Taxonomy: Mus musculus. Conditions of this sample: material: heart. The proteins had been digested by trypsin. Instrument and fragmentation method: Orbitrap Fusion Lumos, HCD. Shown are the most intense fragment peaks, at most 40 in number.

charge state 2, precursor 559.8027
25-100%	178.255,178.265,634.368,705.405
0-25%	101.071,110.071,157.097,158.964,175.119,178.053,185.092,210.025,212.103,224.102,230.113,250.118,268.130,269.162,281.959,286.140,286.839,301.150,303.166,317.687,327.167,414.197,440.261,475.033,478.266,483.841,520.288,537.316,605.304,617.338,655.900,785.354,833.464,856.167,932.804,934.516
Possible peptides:
#1 SPTQAPPPPAR (confidence 0.99)
Modified residues: none; Molecular formula: C49H79N15O15; Precursor error: +2.5 ppm; Explained intensity: 61%; Cleavages seen: 7 of 10; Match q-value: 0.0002; Protein match: Sorbin and SH3 domain containing 2 (Sorbs2, D3Z0N2); Organism: Mus musculus; Precursor neutral mass: 1117.591 Da; Order taken from the database: S1-P2, P8-A10
Peak assignments: y1+ 175.119; y4+ 440.261; y5+ 537.316; y5++ 269.162; y6+ 634.368; y6++ 317.687; y7+ 705.405; y8+ 833.464; y9+ 934.516; b2+ 185.092; b3+ 286.140; b4+ 414.197; y5-NH3+ 520.288; y6-NH3+ 617.338; b3-H2O+ 268.130; a2+ 157.097; int. TQ-H2O 212.103; int. TQ 230.113; int. TQA 301.150; int. PTQ 327.167; imm. Q 101.071